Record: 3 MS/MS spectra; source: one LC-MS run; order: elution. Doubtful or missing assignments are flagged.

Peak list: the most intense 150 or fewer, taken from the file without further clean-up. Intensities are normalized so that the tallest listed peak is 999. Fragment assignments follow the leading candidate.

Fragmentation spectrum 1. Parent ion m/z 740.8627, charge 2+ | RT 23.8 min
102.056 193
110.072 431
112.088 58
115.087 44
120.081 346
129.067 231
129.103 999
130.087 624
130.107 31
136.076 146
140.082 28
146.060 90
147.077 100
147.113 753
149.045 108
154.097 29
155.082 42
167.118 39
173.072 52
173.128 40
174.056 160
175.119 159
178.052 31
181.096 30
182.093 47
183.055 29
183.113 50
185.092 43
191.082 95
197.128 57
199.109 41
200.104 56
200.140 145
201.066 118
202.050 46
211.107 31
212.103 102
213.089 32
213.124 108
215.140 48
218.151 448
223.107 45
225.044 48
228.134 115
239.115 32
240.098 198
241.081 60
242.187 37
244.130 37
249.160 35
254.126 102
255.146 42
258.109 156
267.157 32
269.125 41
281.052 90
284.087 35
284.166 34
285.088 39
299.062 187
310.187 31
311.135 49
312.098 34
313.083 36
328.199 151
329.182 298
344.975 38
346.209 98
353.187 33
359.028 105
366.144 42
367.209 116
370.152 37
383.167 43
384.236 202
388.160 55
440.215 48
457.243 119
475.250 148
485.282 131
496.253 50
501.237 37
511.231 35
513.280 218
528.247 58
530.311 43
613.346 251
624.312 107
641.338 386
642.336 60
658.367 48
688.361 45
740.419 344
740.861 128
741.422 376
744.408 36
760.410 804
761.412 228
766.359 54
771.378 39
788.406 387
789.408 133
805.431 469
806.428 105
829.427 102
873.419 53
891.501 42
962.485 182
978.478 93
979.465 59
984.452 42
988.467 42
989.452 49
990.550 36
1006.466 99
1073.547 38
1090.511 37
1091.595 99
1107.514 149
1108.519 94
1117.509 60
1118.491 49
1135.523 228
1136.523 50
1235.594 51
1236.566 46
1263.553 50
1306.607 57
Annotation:
147.113	y1
218.151	y2
346.209	y3
475.250	y4
228.134	b2
384.236	b3
513.280	b4
641.338	b5
788.406	b6
1006.466	b7
1135.523	b8
129.103	y1-H2O
130.087	y1-NH3
328.199	y3-H2O
329.182	y3-NH3
457.243	y4-H2O
1236.566	y9-NH3
211.107	b2-NH3
367.209	b3-NH3
496.253	b4-NH3
624.312	b5-NH3
771.378	b6-NH3
988.467	b7-H2O
989.452	b7-NH3
1117.509	b8-H2O
1118.491	b8-NH3
200.140	a2
485.282	a4
613.346	a5
760.410	a6
978.478	a7
740.861	prec++
102.056	imm(E)
112.088	imm(R-NH3)
120.081	imm(F)
130.107	y1-H2O M+1
642.336	b5 M+1
761.412	a6 M+1
789.408	b6 M+1
1136.523	b8 M+1
Ranking:
* INREQFW(+31.99)EQAK 0.90
Error: +0.1 ppm; Share of listed intensity explained: 54%

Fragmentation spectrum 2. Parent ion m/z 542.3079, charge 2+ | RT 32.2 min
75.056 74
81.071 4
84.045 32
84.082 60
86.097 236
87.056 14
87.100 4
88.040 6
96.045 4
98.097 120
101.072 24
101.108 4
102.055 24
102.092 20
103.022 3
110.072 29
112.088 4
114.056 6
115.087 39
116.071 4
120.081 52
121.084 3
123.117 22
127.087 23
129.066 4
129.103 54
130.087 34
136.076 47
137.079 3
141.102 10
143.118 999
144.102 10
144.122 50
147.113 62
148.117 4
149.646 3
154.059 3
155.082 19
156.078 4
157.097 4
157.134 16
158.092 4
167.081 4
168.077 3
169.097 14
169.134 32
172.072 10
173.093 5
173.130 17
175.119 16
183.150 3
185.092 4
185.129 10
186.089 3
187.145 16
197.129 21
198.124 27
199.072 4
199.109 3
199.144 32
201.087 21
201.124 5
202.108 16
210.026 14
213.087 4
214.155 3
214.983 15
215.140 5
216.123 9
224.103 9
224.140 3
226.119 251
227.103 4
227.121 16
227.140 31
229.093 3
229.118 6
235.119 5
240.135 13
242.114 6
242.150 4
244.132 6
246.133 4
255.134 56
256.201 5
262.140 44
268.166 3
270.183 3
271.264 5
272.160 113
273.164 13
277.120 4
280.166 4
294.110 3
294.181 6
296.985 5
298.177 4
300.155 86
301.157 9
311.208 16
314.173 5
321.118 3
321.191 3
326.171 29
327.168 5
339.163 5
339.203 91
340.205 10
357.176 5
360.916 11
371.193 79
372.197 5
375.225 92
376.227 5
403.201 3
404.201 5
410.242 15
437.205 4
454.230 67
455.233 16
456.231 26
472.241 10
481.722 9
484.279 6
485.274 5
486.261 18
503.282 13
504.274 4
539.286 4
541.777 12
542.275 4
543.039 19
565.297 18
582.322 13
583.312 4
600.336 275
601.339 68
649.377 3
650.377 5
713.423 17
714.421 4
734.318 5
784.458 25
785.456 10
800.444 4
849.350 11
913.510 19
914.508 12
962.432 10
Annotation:
147.113	y1
262.140	y2
375.225	y3
503.282	y4
600.336	y5
713.423	y6
784.458	y7
300.155	b2
371.193	b3
484.279	b4
129.103	y1-H2O
130.087	y1-NH3
244.132	y2-H2O
485.274	y4-H2O
486.261	y4-NH3
582.322	y5-H2O
583.312	y5-NH3
143.118	a1
272.160	a2
157.134	internal AI-CO
173.093	internal EA-CO
185.129	internal AI
198.124	internal PQ-CO
201.087	internal EA
201.124	internal ID-CO
214.155	internal QI-CO
226.119	internal PQ
229.118	internal ID
242.150	internal QI
314.173	internal EAI
339.203	internal IPQ
357.176	internal QID
410.242	internal AIPQ
454.230	internal PQID
84.045	imm(E-H2O)
84.082	imm(K-NH3)
86.097	imm(L/I)
88.040	imm(D)
101.072	imm(Q)
101.108	imm(K)
102.055	imm(E)
87.100	imm(L/I) M+1
144.122	a1 M+1
148.117	y1 M+1
227.121	internal PQ M+1
273.164	a2 M+1
301.157	b2 M+1
340.205	internal IPQ M+1
372.197	b3 M+1
376.227	y3 M+1
455.233	internal PQID M+1
601.339	y5 M+1
714.421	y6 M+1
785.456	y7 M+1
Ranking:
* (+57.02)-IEAIPQIDK 0.70
* none of these 0.30

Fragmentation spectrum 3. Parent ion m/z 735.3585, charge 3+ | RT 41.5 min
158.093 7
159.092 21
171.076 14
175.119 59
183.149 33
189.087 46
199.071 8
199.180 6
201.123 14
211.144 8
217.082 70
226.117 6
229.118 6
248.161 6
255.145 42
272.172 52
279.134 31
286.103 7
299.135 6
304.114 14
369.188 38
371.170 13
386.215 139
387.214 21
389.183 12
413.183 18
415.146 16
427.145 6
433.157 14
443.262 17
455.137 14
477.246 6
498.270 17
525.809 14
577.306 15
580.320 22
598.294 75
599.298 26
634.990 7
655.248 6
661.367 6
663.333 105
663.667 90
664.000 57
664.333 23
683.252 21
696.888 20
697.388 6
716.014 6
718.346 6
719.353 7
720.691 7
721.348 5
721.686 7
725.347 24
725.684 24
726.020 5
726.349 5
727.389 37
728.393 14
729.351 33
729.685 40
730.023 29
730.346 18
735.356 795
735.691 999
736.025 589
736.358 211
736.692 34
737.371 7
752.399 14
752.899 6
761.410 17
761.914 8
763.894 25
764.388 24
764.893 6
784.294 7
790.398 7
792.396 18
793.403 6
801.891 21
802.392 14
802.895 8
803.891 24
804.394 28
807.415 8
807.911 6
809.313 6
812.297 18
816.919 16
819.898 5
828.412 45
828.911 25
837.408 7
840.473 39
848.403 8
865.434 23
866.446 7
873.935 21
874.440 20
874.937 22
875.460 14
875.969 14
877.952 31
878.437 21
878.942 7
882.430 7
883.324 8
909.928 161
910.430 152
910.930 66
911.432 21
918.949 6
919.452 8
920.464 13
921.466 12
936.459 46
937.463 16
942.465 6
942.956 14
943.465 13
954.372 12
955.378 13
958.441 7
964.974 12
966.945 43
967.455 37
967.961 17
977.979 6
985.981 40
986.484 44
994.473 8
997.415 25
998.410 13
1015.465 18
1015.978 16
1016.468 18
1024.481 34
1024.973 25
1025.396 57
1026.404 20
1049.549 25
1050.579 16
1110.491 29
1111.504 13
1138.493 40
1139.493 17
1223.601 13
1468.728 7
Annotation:
175.119	y1
272.172	y2
386.215	y3
598.294	y5
477.246	y8++
661.367	y12++
696.888	y13++
761.410	y14++
663.333	y18+++
217.082	b2
304.114	b3
433.157	b4
683.252	b6
812.297	b7
883.324	b8
954.372	b9
1025.396	b10
1138.493	b11
803.891	b15++
909.928	b17++
966.945	b18++
1015.465	b19++
158.093	y1-NH3
255.145	y2-NH3
369.188	y3-NH3
737.371	y6-NH3
865.434	y7-NH3
936.459	y8-NH3
1049.549	y9-NH3
752.399	y14-H2O++
828.412	y15-NH3++
877.952	y16-NH3++
942.465	y17-NH3++
985.981	y18-NH3++
199.071	b2-H2O
286.103	b3-H2O
415.146	b4-H2O
958.441	b18-NH3++
189.087	a2
784.294	a7
997.415	a10
1110.491	a11
729.351	prec-H2O+++
735.356	prec+++
201.123	internal EV-CO
229.118	internal EV
599.298	y5 M+1
663.667	y18+++ M+1
664.000	y18+++ M+2
664.333	y18+++ M+3
697.388	y13++ M+1
729.685	prec-H2O+++ M+1
730.023	prec-H2O+++ M+2
735.691	prec+++ M+1
736.025	prec+++ M+2
736.358	prec+++ M+3
752.899	y14-H2O++ M+1
761.914	y14++ M+1
804.394	b15++ M+1
828.911	y15-NH3++ M+1
910.430	b17++ M+1
910.930	b17++ M+2
911.432	b17++ M+3
937.463	y8-NH3 M+1
955.378	b9 M+1
967.455	b18++ M+1
967.961	b18++ M+2
986.484	y18-NH3++ M+1
998.410	a10 M+1
1026.404	b10 M+1
1111.504	a11 M+1
1139.493	b11 M+1
Ranking:
* SESEVEEAAAIIAQRPDNPR with a sodium ion in place of a proton (+21.982 Da) (unlocalised) 0.90

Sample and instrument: The sample was obtained from Homo sapiens. Experimental condition: material: in vitro kinase reaction (recombinant GST-HIF1a); treatment: kinase: PLK1 K82R (kinase-dead control). For digestion, trypsin was used. Data were collected with HCD fragmentation on Q Exactive.